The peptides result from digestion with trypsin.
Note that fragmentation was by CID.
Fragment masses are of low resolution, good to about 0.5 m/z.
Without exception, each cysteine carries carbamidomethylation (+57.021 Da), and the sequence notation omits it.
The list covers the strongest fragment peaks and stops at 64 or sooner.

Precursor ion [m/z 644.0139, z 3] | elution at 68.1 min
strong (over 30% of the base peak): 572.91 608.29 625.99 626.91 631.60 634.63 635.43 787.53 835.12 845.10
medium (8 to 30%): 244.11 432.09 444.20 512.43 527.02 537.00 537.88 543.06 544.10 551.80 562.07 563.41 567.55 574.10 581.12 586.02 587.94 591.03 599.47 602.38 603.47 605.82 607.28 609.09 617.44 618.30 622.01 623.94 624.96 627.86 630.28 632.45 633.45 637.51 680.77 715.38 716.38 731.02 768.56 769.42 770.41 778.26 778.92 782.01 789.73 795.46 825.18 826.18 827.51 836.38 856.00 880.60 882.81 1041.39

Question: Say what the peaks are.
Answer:
y2 +PK: 244.11
y4 +SL: 444.20
y7 +AAE: 715.38
y11^2: 581.12
y13^2 +AE: 680.77
y15^2 +QT: 795.46
y16^2 +V: 845.10
b11^2: 551.80
b12^2 +L: 608.29
b16^2: 787.53
b17-H2O^2: 835.12
y7 iso1: 716.38

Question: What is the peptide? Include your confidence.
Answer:
  AAVVQTAEFGQLAAESLPK, probability 0.99

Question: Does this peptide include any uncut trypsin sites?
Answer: No, none.